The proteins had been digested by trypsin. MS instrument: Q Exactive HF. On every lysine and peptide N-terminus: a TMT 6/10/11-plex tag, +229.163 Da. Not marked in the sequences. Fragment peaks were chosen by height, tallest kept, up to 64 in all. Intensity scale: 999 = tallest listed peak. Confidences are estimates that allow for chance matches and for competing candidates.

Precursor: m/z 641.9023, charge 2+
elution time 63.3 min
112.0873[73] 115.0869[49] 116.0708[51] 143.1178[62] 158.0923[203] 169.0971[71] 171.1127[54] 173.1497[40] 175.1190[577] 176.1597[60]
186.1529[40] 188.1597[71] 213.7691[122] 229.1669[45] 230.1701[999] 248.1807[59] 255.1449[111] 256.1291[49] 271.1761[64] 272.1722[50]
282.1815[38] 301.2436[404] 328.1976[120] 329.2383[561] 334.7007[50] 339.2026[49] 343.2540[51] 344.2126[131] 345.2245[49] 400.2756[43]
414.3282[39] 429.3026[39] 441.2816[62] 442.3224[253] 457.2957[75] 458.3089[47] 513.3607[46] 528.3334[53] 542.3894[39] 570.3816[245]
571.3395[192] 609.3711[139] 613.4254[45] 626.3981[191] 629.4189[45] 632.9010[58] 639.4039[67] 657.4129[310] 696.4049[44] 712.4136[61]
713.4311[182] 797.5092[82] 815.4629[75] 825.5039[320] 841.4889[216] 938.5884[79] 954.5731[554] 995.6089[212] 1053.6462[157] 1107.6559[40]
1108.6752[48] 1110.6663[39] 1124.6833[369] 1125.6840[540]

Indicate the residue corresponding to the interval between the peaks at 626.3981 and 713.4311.
Peak-to-peak difference 87.0330; matches serine (S), residue mass 87.0320.

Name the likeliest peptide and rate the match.
VLQSPALGLR (0.99)

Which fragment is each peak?
112.0873  immonium R-NH3
143.1178  internal-LG-CO
158.0923  y1-NH3
169.0971  internal-PA
171.1127  internal-LG
175.1190  y1
230.1701  whole tag
256.1291  internal-SPA
271.1761  y2-NH3
282.1815  internal-PAL
301.2436  a1
328.1976  y3-NH3
329.2383  b1
339.2026  internal-PALG
345.2245  y3
414.3282  a2
441.2816  y4-NH3
442.3224  b2
458.3089  y4
542.3894  a3
570.3816  b3
609.3711  y6-NH3
626.3981  y6
629.4189  a4
632.9010  prec-H2O++
639.4039  b4-H2O
657.4129  b4
696.4049  y7-NH3
713.4311  y7
797.5092  a6
825.5039  b6
841.4889  y8
938.5884  b7
954.5731  y9
995.6089  b8

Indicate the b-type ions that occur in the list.
b1, b2, b3, b4, b6, b7 and b8.